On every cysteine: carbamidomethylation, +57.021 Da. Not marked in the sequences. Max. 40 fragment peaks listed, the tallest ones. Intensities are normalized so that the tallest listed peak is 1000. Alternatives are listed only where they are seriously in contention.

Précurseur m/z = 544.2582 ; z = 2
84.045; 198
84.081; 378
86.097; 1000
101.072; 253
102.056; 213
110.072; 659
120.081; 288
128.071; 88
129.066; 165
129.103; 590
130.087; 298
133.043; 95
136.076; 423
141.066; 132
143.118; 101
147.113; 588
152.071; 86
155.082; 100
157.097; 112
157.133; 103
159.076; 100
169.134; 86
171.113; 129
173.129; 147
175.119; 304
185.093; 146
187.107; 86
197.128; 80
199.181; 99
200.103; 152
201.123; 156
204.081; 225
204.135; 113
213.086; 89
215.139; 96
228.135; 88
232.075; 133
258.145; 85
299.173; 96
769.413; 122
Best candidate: CASPPELEGK (0.90)
Modifications: only the fixed ones
Formula: C45H74N12O17S
Share of listed intensity explained: 48%
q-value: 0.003
Protein: LRRCT domain-containing protein (lron-8, Q9N5D7)
Protein positions: 262-271
Species: Caenorhabditis elegans
Fragment matches:
  147.113 y1
  204.135 y2
  769.413 y7
  232.075 b2
  129.103 y1-H2O
  130.087 y1-NH3
  187.107 y2-NH3
  133.043 a1
  204.081 a2
  84.045 imm E-H2O
  84.081 imm K-NH3
  86.097 imm L/I
  102.056 imm E

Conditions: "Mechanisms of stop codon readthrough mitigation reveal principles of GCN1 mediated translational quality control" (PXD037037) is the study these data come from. Organisms in this study: Caenorhabditis elegans and Homo sapiens. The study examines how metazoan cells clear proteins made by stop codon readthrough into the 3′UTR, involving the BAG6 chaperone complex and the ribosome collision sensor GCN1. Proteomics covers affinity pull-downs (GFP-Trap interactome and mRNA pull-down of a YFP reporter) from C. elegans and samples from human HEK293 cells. The protease here was trypsin. Acquisition: HCD on Q Exactive HF.